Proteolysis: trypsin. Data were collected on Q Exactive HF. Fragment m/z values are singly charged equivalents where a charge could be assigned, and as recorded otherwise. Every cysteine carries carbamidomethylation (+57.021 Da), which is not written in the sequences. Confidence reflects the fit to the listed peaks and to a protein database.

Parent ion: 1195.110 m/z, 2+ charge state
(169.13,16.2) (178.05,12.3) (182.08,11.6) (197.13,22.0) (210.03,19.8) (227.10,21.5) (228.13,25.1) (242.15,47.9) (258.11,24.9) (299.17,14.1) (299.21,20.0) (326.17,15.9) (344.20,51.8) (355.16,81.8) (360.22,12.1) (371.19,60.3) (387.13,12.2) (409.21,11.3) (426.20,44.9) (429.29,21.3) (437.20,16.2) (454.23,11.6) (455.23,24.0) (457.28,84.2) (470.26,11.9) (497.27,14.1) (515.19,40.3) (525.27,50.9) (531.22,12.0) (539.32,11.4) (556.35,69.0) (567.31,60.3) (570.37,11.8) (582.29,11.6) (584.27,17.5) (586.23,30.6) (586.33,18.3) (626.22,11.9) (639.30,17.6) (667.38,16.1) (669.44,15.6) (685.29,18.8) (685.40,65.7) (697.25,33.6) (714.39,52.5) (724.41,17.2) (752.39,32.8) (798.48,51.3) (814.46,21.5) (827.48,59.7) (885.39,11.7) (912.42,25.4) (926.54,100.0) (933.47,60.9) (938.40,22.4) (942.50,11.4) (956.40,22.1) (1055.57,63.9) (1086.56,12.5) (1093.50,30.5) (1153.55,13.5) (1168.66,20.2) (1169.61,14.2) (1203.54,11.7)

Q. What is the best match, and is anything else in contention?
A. IQEPVFLVEIQCPEQAVGGIY
Est. probability: 99%
Close rivals: -

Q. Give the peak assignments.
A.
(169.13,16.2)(none) (178.05,12.3)(none) (182.08,11.6)(y1+) (197.13,22.0)(none) (210.03,19.8)(none) (227.10,21.5)(none) (228.13,25.1)(int(AVG)) (242.15,47.9)(b2+) (258.11,24.9)(none) (299.17,14.1)(int(QAV)) (299.21,20.0)(none) (326.17,15.9)(int(EPV)) (344.20,51.8)(int(PVF)) (355.16,81.8)(int(QEP)) (360.22,12.1)(int(VFL)) (371.19,60.3)(b3+) (387.13,12.2)(int(CPE)) (409.21,11.3)(y4+) (426.20,44.9)(int(PEQA)) (429.29,21.3)(none) (437.20,16.2)(none) (454.23,11.6)(none) (455.23,24.0)(none) (457.28,84.2)(int(PVFL)) (470.26,11.9)(int(VEIQ)) (497.27,14.1)(none) (515.19,40.3)(int(QCPE)) (525.27,50.9)(int(PEQAV)) (531.22,12.0)(int(EIQC)) (539.32,11.4)(a5+) (556.35,69.0)(int(PVFLV)) (567.31,60.3)(b5+) (570.37,11.8)(none) (582.29,11.6)(int(PEQAVG)) (584.27,17.5)(none) (586.23,30.6)(none) (586.33,18.3)(none) (626.22,11.9)(none) (639.30,17.6)(none) (667.38,16.1)(none) (669.44,15.6)(none) (685.29,18.8)(none) (685.40,65.7)(none) (697.25,33.6)(none) (714.39,52.5)(none) (724.41,17.2)(none) (752.39,32.8)(none) (798.48,51.3)(none) (814.46,21.5)(none) (827.48,59.7)(none) (885.39,11.7)(none) (912.42,25.4)(none) (926.54,100.0)(none) (933.47,60.9)(y9+) (938.40,22.4)(none) (942.50,11.4)(none) (956.40,22.1)(none) (1055.57,63.9)(b9+) (1086.56,12.5)(none) (1093.50,30.5)(y10+) (1153.55,13.5)(none) (1168.66,20.2)(b10+) (1169.61,14.2)(none) (1203.54,11.7)(y11-H2O+)

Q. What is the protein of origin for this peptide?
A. Elongation factor 2 (EFT1, P32324, Saccharomyces cerevisiae), residues 724 to 744.

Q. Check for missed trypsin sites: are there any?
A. The peptide contains none.

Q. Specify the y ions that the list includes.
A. y1, y4, y9 and y10.